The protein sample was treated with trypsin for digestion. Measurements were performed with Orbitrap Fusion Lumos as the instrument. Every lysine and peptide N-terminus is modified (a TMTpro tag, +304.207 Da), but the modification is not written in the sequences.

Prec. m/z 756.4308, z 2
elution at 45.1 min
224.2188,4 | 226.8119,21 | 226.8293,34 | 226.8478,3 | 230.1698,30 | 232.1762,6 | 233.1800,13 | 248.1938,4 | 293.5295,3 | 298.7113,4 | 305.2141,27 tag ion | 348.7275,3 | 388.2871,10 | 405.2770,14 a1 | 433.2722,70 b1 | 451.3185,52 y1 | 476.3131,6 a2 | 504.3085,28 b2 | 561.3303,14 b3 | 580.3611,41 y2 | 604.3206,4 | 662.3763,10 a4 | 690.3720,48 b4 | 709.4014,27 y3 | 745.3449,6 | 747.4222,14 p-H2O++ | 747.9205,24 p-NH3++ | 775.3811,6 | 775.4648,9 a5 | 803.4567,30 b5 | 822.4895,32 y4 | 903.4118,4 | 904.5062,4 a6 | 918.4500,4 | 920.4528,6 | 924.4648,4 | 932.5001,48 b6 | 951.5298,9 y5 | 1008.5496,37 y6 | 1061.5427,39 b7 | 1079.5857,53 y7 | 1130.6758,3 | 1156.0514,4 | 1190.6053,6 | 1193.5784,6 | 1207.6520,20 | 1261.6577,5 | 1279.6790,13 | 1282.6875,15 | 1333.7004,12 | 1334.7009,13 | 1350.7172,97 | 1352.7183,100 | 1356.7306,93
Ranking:
  QAGELQ(deam)EK	secure, 99%
Molecular formula: C53[13C]14H112N12[15N]4O22
Matched intensity: 53%
Backbone bonds with an ion: 7 of 7